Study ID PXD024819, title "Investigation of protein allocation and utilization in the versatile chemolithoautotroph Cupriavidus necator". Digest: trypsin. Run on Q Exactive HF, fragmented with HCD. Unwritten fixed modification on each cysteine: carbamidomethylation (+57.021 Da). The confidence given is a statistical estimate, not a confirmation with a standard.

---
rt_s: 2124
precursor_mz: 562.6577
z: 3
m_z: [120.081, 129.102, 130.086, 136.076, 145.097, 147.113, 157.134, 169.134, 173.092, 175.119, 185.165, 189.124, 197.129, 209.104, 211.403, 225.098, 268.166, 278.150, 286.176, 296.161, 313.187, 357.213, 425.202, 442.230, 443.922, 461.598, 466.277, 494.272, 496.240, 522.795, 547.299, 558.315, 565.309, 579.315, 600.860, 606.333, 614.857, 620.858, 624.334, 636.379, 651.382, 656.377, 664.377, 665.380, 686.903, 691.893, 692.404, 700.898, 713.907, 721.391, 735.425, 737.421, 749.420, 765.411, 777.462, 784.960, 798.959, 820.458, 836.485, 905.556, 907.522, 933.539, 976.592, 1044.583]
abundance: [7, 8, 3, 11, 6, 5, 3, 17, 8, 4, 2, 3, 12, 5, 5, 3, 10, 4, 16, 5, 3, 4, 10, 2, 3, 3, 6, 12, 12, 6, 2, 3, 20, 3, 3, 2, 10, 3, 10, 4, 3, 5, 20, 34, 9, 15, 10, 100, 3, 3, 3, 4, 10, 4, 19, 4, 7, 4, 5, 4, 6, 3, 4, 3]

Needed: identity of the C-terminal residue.
Residue: alanine (A).

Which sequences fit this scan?
ATLAHAVLKPPTEAPVA
Reliability: 0.99

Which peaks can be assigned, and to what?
{"145.10": "a2", "169.13": "internal-PV-CO", "173.09": "b2", "189.12": "y2", "197.13": "internal-PV", "209.10": "internal-AH", "268.17": "b3-H2O", "278.15": "internal-PPT-H2O", "286.18": "b3", "296.16": "internal-PPT", "357.21": "b4", "425.20": "internal-PPTE", "466.28": "a5", "494.27": "b5", "496.24": "internal-PPTEA", "547.30": "b6-H2O", "565.31": "b6", "600.86": "b12++", "636.38": "a7", "656.38": "b13-H2O++", "664.38": "b7", "665.38": "b13++", "691.89": "b14-H2O++", "700.90": "b14++", "749.42": "b15++", "777.46": "b8", "798.96": "b16++", "905.56": "b9"}

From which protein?
3-dehydroquinate synthase (aroB, Q0K669), residues 352 to 368.

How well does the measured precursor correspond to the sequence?
Compared with the calculated m/z (562.6577), the error amounts to 0.0 ppm.

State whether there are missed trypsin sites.
No missed sites.

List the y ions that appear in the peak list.
y2.